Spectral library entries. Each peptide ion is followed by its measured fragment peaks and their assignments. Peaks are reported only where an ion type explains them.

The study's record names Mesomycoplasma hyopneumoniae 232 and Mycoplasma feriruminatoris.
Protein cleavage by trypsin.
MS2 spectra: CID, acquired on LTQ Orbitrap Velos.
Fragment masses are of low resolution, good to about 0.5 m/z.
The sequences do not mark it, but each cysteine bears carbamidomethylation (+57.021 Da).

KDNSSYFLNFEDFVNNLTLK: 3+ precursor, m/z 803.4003
361.4 19 y3
588.4 11 y5
608.8 29 b10²⁺
673.6 14 b11²⁺
695.4 30 b6
702.5 100 y6
703.5 43 y6 isotope
731.1 22 b12²⁺
842.5 43 b7
843.5 14 b7 isotope
845.1 14 b14-H2O²⁺
854.1 28 b14²⁺
948.7 23 y8
955.6 35 b8
956.7 15 b8 isotope
968.1 11 b16²⁺
1024.9 65 b17²⁺
1063.7 63 y9
1064.7 15 y9 isotope
1069.7 21 b9
1083.0 42 y18²⁺
1131.9 40 b19²⁺
1192.9 17 y10
1193.8 14 y10 isotope
Reliability: 99%

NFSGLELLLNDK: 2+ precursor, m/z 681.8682
234.1 29 a2
245.1 10 b2-NH3 or y2-NH3
262.1 33 y2 or b2
331.2 11 b3-H2O
376.2 30 y3
489.3 64 y4
490.3 18 y4 isotope
502.3 10 b5-NH3
519.3 10 b5
602.4 43 y5
603.4 12 y5 isotope
648.3 13 b6
715.6 39 y6
716.6 14 y6 isotope
744.4 13 b7-NH3
761.5 22 b7
844.5 59 y7
845.5 26 y7 isotope
857.5 26 b8-NH3
858.5 14 b8-NH3 isotope
874.6 22 b8
875.6 15 b8 isotope
957.7 10 y8
970.5 16 b9-NH3
987.5 17 b9
988.6 11 b9 isotope
1014.8 55 y9
1015.7 34 y9 isotope
1084.6 10 b10-NH3 or y10-NH3
1101.7 100 y10
1102.7 70 y10 isotope
Reliability: 99%